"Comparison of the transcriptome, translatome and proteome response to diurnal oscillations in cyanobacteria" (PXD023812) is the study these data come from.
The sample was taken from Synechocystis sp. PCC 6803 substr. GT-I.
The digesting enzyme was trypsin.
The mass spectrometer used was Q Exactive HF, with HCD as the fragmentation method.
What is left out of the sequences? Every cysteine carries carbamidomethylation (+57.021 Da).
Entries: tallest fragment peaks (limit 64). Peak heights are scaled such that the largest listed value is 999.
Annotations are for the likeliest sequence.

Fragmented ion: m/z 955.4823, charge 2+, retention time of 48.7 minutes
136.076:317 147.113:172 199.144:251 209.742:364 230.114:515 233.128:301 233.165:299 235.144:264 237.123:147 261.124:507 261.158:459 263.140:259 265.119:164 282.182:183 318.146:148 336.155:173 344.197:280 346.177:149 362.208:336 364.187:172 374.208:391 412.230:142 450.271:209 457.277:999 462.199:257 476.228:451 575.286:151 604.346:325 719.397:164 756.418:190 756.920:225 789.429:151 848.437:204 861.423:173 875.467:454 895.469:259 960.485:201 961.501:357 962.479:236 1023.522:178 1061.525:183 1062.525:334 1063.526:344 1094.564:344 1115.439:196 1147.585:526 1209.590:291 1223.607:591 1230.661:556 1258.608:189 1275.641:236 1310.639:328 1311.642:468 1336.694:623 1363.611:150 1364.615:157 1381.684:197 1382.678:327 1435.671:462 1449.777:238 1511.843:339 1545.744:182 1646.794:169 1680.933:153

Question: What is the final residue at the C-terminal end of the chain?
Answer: Lysine [K].

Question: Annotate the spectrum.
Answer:
y1	147.113
y6	719.397
y7	848.437
y10	1147.585
y11	1275.641
y12	1435.671
b2	261.158
b3	362.208
b9	1062.525
y11-NH3	1258.608
b3-H2O	344.197
b4-H2O	457.277
a2	233.165
b9 isotope	1063.526

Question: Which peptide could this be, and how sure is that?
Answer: IFTLCQGELEQETTLK
Est. probability: 99%
Other possibilities: none close